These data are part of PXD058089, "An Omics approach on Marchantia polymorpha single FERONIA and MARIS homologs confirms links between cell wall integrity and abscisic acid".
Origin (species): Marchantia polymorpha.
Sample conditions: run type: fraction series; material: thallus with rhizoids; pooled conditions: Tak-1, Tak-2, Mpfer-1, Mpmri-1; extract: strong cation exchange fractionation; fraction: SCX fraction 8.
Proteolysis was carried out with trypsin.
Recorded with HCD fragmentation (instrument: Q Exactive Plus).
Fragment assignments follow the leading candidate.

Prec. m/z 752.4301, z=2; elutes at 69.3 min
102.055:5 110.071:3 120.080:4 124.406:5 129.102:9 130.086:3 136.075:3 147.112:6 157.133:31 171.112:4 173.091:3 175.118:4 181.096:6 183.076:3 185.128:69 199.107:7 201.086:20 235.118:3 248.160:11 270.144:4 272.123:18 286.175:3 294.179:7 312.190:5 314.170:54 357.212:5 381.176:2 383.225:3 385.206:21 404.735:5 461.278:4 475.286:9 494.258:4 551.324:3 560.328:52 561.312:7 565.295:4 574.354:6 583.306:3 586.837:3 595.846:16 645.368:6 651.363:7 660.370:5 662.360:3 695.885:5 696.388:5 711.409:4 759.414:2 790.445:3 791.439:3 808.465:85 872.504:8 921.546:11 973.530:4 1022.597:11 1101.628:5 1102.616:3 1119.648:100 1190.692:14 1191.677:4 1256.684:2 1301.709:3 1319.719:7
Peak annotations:
| m/z | ion |
|---|---|
| 147.112 | y1 |
| 248.160 | y2 |
| 475.286 | y4 |
| 574.354 | y5 |
| 711.409 | y6 |
| 808.465 | y7 |
| 404.735 | y7++ |
| 921.546 | y8 |
| 461.278 | y8++ |
| 1022.597 | y9 |
| 1119.648 | y10 |
| 560.328 | y10++ |
| 1190.692 | y11 |
| 595.846 | y11++ |
| 1319.719 | y12 |
| 660.370 | y12++ |
| 695.885 | y13++ |
| 185.128 | b2 |
| 314.170 | b3 |
| 385.206 | b4 |
| 583.306 | b6 |
| 696.388 | b7 |
| 1256.684 | b12 |
| 129.102 | y1-H2O |
| 130.086 | y1-NH3 |
| 791.439 | y7-NH3 |
| 1101.628 | y10-H2O |
| 1102.616 | y10-NH3 |
| 551.324 | y10-H2O++ |
| 586.837 | y11-H2O++ |
| 1301.709 | y12-H2O |
| 651.363 | y12-H2O++ |
| 565.295 | b6-H2O |
| 157.133 | a2 |
| 286.175 | a3 |
| 357.212 | a4 |
| 171.112 | PT-CO internal |
| 173.091 | AE-CO internal |
| 181.096 | PT-H2O internal |
| 183.076 | AE-H2O internal |
| 199.107 | PT internal |
| 201.086 | AE internal |
| 235.118 | PH internal |
| 270.144 | APT internal |
| 272.123 | AEA internal |
| 294.179 | PTL-H2O internal |
| 312.190 | PTL internal |
| 383.225 | APTL internal |
| 561.312 | PHVNI internal |
| 645.368 | PTLPHV internal |
| 662.360 | PHVNIT internal |
| 102.055 | immonium E |
| 110.071 | immonium H |
Assignment: LAEAPTLPHVNITK
Reliability: firm, 99%
Formula: C68H114N18O20; Explained intensity: 94%; Cleavages seen: 12 of 13; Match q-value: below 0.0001; Measured neutral mass: 1502.846 Da; Order not shown by the fragments: N11-I12